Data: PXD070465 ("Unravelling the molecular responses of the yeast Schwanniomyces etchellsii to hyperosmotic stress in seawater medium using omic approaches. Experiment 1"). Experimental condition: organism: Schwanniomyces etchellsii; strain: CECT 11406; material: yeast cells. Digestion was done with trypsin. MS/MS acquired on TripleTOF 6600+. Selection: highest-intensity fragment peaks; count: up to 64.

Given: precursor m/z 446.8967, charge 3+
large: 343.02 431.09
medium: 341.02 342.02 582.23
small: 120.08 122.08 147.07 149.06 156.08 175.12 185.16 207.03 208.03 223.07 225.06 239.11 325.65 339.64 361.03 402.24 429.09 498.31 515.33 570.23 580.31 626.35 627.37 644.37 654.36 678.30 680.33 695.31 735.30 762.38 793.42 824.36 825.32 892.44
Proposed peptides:
* THDNNLEIQVR (prob. 0.99)
Elemental formula: C55H91N19O20; Mass error: -0.4 ppm; Explained intensity: 19%; Backbone bonds with an ion: 5 of 10; Neutral mass: 1337.668 Da
Explained peaks: 582.23: b5 | 644.37: y5 | 515.33: y4 | 402.24: y3 | 626.35: y5-H2O | 824.36: b7 | 695.31: b6 | 239.11: b2 | 339.64: b6-NH3++ | 498.31: y4-NH3 | 678.30: b6-NH3